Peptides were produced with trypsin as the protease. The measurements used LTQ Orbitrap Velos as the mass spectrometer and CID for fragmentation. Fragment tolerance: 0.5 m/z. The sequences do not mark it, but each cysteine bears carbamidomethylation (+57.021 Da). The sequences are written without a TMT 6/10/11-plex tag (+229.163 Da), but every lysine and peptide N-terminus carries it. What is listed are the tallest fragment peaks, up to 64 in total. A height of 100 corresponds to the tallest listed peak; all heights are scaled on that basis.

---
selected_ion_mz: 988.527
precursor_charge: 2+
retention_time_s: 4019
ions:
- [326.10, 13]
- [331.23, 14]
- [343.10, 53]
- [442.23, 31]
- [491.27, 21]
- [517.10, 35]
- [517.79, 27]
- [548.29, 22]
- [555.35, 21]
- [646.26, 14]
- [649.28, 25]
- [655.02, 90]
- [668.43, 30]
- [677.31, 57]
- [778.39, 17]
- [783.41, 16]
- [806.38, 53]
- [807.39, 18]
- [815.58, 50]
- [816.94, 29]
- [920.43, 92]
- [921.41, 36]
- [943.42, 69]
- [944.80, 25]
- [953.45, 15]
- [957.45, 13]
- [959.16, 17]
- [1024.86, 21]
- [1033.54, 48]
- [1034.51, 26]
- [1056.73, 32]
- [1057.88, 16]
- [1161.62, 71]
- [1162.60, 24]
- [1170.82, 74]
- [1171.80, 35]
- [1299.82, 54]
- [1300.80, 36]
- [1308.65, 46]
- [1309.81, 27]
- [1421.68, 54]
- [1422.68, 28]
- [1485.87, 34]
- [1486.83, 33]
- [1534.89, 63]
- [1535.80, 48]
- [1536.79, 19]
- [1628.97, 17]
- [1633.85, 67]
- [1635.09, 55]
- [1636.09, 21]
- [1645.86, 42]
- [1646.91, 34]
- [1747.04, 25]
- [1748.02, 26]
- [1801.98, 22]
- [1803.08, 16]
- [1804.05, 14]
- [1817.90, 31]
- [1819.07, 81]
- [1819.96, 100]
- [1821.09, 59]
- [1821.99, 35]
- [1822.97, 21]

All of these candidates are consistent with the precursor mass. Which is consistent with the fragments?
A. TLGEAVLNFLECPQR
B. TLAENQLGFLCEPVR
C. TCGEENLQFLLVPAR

Option C. The b and y ions that match come to 3 for A, 5 for B and 24 for C.

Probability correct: 0.99
Explained peaks: 331.23 -> b1 | 343.10 -> y3 | 442.23 -> y4 | 491.27 -> b2 | 548.29 -> b3 | 555.35 -> y5 | 649.28 -> a4 | 668.43 -> y6 | 677.31 -> b4 | 778.39 -> a5 | 806.38 -> b5 | 807.39 -> b5 13C | 815.58 -> y7 | 920.43 -> b6 | 921.41 -> b6 13C | 943.42 -> y8 | 1033.54 -> b7 | 1034.51 -> b7 13C | 1056.73 -> y9 | 1057.88 -> y9 13C | 1161.62 -> b8 | 1162.60 -> b8 13C | 1170.82 -> y10 | 1171.80 -> y10 13C | 1299.82 -> y11 | 1300.80 -> y11 13C | 1308.65 -> b9 | 1309.81 -> b9 13C | 1421.68 -> b10 | 1422.68 -> b10 13C | 1485.87 -> y13 | 1486.83 -> y13 13C | 1534.89 -> b11 | 1535.80 -> b11 13C | 1633.85 -> b12 | 1645.86 -> y14 | 1646.91 -> y14 13C | 1801.98 -> b14 | 1803.08 -> b14 13C